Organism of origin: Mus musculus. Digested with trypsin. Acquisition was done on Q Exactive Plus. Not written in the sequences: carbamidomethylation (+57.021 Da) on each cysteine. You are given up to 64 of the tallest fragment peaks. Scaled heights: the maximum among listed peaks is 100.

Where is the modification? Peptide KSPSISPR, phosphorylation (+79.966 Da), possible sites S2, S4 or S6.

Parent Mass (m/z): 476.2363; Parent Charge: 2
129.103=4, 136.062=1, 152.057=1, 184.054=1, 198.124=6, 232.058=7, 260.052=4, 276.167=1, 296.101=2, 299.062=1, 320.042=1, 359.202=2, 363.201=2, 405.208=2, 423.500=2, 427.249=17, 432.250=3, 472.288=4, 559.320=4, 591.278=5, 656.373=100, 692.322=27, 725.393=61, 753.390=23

A fit to b2 at 296.101, y5 at 559.320 and y6 at 656.373 is obtained with S2 and not with S4. For y4 at 472.288, y5 at 559.320 and y6 at 656.373, S2 gives a match and placement on S6 gives none. The site of modification is S2; the peptide is KS[Phospho]PSISPR.

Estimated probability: 99%
Annotation: 359.202 y3, 472.288 y4, 559.320 y5, 656.373 y6, 296.101 b2, 725.393 y7-H3PO4, 363.201 y7-H3PO4(2+), 198.124 b2-H3PO4, 427.249 p-H3PO4(2+)